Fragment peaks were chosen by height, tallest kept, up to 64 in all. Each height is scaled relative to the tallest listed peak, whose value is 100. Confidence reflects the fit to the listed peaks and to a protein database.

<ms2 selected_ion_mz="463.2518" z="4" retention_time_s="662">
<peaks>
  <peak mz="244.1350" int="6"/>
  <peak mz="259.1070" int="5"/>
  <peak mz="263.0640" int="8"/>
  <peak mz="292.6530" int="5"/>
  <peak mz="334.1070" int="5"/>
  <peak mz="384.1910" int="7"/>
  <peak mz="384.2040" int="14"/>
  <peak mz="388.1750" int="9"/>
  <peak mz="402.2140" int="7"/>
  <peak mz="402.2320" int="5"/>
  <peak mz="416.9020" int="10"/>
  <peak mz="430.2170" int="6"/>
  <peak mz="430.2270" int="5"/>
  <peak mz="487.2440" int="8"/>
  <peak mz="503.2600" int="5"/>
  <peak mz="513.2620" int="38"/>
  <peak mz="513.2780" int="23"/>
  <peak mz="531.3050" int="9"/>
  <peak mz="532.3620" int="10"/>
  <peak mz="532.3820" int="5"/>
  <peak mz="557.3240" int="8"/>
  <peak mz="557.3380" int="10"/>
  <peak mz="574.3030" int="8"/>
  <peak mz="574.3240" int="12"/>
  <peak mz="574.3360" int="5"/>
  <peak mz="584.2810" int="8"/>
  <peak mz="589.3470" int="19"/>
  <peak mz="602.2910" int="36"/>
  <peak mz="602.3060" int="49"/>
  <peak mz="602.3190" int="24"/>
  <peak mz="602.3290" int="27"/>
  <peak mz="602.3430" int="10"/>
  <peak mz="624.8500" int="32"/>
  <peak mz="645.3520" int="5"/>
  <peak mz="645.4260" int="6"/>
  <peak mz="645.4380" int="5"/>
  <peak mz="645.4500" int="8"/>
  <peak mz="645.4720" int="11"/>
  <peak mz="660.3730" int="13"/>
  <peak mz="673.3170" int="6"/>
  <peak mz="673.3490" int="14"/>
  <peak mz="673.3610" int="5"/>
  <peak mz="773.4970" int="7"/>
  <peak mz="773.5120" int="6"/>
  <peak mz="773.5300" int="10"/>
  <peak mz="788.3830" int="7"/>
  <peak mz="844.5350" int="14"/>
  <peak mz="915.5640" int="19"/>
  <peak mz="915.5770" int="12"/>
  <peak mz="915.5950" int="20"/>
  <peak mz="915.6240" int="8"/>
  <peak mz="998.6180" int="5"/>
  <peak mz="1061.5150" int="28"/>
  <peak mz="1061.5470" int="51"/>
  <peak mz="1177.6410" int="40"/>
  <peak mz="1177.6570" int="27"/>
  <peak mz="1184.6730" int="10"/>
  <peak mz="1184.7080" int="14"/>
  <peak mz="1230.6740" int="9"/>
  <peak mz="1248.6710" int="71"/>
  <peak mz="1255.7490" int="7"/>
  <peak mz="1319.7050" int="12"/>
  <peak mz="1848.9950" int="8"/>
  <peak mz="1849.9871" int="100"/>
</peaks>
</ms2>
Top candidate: RSWTAADM[Oxidation]AAQITKRK
Confidence: 0.99
Mods: oxidation on M8
Error: +8.2 ppm
Share of listed intensity explained: 51%
Backbone bonds with an ion: 11 of 15
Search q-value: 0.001
Order taken from the database: R1-S2, T13-K16
Annotation:
532.36  y(4)
645.44  y(5)
773.50  y(6)
844.54  y(7)
915.58  y(8)
1177.64  y(10)
1248.67  y(11)
624.85  y(11) 2+
416.90  y(11) 3+
1319.71  y(12)
660.37  y(12) 2+
244.14  b(2)
430.22  b(3)
602.31  b(5)
673.35  b(6)
788.38  b(7)
998.62  y(9)-CH4SO
1184.67  y(11)-CH4SO
1230.67  y(11)-H2O
513.26  b(4)-H2O
584.28  b(5)-H2O
292.65  b(5)-H2O 2+
402.23  a(3)
574.30  a(5)
645.35  a(6)
1849.99  precursor
334.11  int ADM[Oxidation]

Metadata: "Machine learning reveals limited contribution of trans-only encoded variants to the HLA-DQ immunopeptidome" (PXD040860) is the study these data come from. The sample analysed here came from Homo sapiens. The analysis was done without digesting the sample with a protease. Mass spectrometer used: TripleTOF 5600.